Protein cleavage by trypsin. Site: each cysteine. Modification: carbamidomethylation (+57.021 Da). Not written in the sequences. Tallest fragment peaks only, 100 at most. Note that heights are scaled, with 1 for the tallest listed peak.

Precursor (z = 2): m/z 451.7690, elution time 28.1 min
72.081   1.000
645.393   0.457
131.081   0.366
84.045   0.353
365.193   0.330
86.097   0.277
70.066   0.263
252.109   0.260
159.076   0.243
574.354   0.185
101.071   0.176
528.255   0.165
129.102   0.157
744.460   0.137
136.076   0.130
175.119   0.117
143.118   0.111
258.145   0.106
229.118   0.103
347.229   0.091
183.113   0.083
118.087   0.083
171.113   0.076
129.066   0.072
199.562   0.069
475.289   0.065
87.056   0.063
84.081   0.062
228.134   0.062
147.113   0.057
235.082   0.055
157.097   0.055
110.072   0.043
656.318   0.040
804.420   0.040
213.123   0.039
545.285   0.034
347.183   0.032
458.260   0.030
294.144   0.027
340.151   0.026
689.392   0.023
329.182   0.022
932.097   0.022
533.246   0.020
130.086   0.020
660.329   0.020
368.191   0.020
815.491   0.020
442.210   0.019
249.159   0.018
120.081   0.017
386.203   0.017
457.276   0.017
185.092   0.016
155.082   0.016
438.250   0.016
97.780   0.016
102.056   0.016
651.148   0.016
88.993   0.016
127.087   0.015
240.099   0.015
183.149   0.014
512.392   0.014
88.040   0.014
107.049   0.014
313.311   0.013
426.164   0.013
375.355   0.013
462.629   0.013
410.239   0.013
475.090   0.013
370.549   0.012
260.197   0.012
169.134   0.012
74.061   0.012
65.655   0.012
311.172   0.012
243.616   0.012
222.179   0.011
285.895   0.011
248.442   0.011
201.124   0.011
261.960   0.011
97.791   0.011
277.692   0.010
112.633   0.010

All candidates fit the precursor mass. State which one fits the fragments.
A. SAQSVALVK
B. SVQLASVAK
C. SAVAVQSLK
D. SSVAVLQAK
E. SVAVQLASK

C

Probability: 0.99
Fragment ions:
immonium V: 72.081
immonium Q-NH3: 84.045
immonium K-NH3: 84.081
immonium L/I: 86.097
immonium Q: 101.071
y1-H2O: 129.102
y1-NH3: 130.086
a2: 131.081
AV-CO internal: 143.118
y1: 147.113
b2: 159.076
AV internal: 171.113
SL-H2O internal: 183.113
SL internal: 201.124
VQ internal: 228.134
b3: 258.145
y2: 260.197
b4-H2O: 311.172
b4: 329.182
y3: 347.229
AVQS internal: 386.203
b5-H2O: 410.239
y4-H2O: 457.276
y4-NH3: 458.260
y4: 475.289
y5: 574.354
y6: 645.393
y7: 744.460
y8: 815.491